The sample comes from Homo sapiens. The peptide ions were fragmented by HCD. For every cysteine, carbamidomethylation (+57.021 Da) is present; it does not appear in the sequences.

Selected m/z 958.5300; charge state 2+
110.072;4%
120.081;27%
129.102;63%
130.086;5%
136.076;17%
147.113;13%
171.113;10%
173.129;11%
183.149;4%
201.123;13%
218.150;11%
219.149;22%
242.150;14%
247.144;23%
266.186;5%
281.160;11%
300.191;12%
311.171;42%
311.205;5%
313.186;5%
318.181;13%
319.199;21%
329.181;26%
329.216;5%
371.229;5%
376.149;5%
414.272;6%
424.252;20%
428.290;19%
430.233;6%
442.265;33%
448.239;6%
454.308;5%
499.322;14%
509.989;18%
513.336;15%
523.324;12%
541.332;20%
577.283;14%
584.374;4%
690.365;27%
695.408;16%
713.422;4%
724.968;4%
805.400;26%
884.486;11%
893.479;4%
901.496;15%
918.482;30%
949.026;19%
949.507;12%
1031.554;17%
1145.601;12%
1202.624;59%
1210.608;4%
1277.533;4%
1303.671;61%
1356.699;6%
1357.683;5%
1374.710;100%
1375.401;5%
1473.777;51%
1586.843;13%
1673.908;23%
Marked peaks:
- 147.113: y1+ +K
- 218.150: y2+ +A
- 319.199: y3+ +T
- 448.239: y4+ +E
- 577.283: y5+ +E
- 690.365: y6+ +L
- 805.400: y7+ +D
- 918.482: y8+ +L
- 1031.554: y9+ +L
- 1145.601: y10+ +N
- 1202.624: y11+ +G
- 1303.671: y12+ +T
- 1374.710: y13+ +A
- 1473.777: y14+ +V
- 1586.843: y15+ +L
- 1673.908: y16+ +S
- 901.496: y17++ +K
- 329.216: b3+ +LKS
- 129.102: y1-H2O+
- 130.086: y1-NH3+
- 201.123: y2-NH3+
- 430.233: y4-H2O+
- 1356.699: y13-H2O+
- 1357.683: y13-NH3+
- 311.205: b3-H2O+
- 949.026: parent-H2O++
- 171.113: int(VA)
- 300.191: int(SLV)
- 329.181: int(VATG)
- 371.229: int(SLVA)
Candidate: LKSLVATGNLLDLEETAK as its M+1 isotope
Estimated confidence: 90%
Intensity explained: 61%; Protein match: Low density lipoprotein receptor adapter protein 1 (LDLRAP1, Q5SW96); Residues: 203-220; Measured neutral mass: 1915.045 Da (M+1 peak); Order not shown by the fragments: none